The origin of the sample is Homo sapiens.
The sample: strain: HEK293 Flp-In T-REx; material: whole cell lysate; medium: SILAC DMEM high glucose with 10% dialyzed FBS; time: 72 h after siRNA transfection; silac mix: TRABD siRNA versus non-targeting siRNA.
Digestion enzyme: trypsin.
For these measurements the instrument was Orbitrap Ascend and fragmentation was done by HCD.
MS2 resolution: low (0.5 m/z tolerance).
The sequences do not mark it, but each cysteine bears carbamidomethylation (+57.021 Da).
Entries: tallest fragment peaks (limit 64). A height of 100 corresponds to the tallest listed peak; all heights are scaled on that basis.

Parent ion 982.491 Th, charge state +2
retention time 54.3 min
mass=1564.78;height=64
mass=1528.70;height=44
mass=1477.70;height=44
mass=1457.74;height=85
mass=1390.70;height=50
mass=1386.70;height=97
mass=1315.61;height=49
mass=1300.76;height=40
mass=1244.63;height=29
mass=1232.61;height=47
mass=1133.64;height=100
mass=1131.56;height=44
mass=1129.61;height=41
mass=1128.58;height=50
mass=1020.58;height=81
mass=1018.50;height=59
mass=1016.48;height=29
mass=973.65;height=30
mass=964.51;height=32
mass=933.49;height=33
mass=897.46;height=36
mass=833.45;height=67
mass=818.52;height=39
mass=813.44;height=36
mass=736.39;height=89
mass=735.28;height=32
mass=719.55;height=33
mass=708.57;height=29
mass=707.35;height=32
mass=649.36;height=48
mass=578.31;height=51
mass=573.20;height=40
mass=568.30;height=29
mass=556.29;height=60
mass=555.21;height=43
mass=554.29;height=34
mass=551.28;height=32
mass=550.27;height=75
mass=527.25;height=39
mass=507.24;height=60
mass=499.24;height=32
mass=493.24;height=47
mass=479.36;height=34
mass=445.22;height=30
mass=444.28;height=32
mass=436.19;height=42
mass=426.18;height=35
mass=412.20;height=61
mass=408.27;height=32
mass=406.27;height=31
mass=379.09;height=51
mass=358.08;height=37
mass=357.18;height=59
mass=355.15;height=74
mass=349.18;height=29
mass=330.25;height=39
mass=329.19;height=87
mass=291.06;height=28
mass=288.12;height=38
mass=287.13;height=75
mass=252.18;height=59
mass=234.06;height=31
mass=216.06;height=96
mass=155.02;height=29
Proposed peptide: VQAHAAAALINFTEDCPK[Label:13C(6)15N(2)]
Confidence: 99%
Modifications: a heavy SILAC label on K18 | Molecular formula: C79[13C]6H134N22[15N]2O27S | Calculated mass: 1962.9713 Da | Explained intensity: 30% | Protein match: Importin-5 (IPO5, O00410) | Residues: 458-475 | Organism: Homo sapiens | Observed mass: 1962.967 Da
Peak labels: 155.02 = y1+; 252.18 = y2+; 412.20 = y3+; 527.25 = y4+; 1018.50 = y8+; 1131.56 = y9+; 1244.63 = y10+; 1315.61 = y11+; 1386.70 = y12+; 1457.74 = y13+; 1528.70 = y14+; 436.19 = b4+; 507.24 = b5+; 578.31 = b6+; 649.36 = b7+; 833.45 = b9+; 719.55 = b14++; 973.65 = prec-H2O++